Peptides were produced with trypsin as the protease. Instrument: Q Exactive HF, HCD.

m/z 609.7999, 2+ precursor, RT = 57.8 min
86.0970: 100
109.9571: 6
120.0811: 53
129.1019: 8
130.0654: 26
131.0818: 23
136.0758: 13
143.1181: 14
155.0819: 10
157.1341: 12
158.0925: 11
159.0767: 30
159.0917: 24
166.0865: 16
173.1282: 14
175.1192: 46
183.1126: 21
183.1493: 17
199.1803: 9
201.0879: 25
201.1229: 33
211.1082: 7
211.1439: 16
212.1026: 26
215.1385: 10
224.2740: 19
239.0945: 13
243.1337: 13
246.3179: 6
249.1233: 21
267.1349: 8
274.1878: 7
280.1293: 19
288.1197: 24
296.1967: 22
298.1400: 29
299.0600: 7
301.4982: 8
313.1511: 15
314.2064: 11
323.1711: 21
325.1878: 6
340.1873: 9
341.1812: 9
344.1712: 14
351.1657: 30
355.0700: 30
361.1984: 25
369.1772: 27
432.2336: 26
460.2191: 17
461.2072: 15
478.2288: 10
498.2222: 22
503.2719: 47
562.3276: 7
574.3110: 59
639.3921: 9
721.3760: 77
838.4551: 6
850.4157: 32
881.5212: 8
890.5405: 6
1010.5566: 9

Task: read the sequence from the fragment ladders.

The precursor ion (m/z 609.7999, charge 2+) has a neutral mass of 1217.585 Da.

y fragments, read from the C-terminus, starting with one water and one proton (19.018):
y1 175.1192: +156.1014 = R
y2 361.1984: +186.0792 = W
y3 432.2336: +71.0352 = A
y4 503.2719: +71.0383 = A
y5 574.3110: +71.0391 = A
y6 721.3760: +147.0650 = F
y7 850.4157: +129.0397 = E
Step from the last y ion to MH+: 368.18 = a gap, not read here

The b-ion series, read from the N-terminus, with a start of 1.007 (one proton):
b 211.1082: +210.1009 = a gap, not read here
b 298.1400: +87.0318 = S
b 369.1772: +71.0372 = A
b 498.2222: +129.0450 = E

These steps get as far as [210.1009]SAEFAAAWR, leaving the gaps open.

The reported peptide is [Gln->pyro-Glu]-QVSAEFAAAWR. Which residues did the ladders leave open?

210.1009: [Gln->pyro-Glu]-QV, 210.100 by calculation
Whole peptide: calculated 1217.583 Da, measured 1217.585.

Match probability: 0.99
Interpreted peaks: imm(F) 120.0811; internal SA-28 131.0818; y1-17 158.0925; internal SA 159.0767; imm(W) 159.0917; y1 175.1192; a2 183.1126; internal AE 201.0879; b2 211.1082; b3-18 280.1293; internal SAE 288.1197; b3 298.1400; a4 341.1812; y2-17 344.1712; b4-18 351.1657; y2 361.1984; b4 369.1772; y3 432.2336; b5 498.2222; y4 503.2719; y5 574.3110; y6 721.3760; y7 850.4157